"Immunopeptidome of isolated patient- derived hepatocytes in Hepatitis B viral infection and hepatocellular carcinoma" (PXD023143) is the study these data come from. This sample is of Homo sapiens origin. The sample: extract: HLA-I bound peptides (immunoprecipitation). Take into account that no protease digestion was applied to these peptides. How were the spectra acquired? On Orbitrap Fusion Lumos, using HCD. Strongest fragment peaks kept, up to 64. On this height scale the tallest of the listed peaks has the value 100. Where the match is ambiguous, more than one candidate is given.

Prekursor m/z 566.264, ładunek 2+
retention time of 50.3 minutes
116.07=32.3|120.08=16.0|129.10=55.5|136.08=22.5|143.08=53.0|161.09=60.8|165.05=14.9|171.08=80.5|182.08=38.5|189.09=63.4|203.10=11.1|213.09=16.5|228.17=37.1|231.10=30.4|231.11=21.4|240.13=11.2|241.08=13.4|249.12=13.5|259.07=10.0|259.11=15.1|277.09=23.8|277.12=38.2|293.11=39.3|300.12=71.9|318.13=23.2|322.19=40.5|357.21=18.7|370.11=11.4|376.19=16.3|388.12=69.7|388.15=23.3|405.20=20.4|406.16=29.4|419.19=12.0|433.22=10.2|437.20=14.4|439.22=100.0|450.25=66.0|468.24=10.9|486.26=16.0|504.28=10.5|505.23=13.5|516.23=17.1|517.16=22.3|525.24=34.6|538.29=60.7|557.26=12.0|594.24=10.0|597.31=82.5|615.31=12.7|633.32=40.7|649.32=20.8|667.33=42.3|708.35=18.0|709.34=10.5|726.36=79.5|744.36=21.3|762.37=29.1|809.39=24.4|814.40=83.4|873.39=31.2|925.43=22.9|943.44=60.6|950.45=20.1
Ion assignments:
182.08,y_1
439.22,y_3
538.29,y_4
667.33,y_5
814.40,y_6
943.44,y_7
189.09,b_2
318.13,b_3
594.24,b_5
950.45,b_8
293.11,y_2-H2O
649.32,y_5-H2O
925.43,y_7-H2O
171.08,b_2-H2O
300.12,b_3-H2O
161.09,a_2
557.26,precursor-H2O(2+)
203.10,internal-TE-CO
213.09,internal-TE-H2O
228.17,internal-VK
231.10,internal-TE
249.12,internal-EF-CO
259.11,internal-EF-H2O
277.12,internal-EF
357.21,internal-EVK
376.19,internal-FEV
388.15,internal-EFE-H2O
406.16,internal-EFE
486.26,internal-EVKE
504.28,internal-FEVK
505.23,internal-EFEV
120.08,Imm-F
136.08,Imm-Y
Possible sequences:
  STEFEVKEY (very strong)
PTMs: none; Calculated monoisotopic mass: 1130.5132 Da; Explained intensity: 55%; Protein's organism: Homo sapiens; Precursor neutral mass: 1130.513 Da
Likely also present: EEM(+15.99)EFQRF, charge 2, m/z 566.24; its peaks: y_2 322.19, y_3 450.25, y_4 597.31, y_5 726.36, y_6 873.39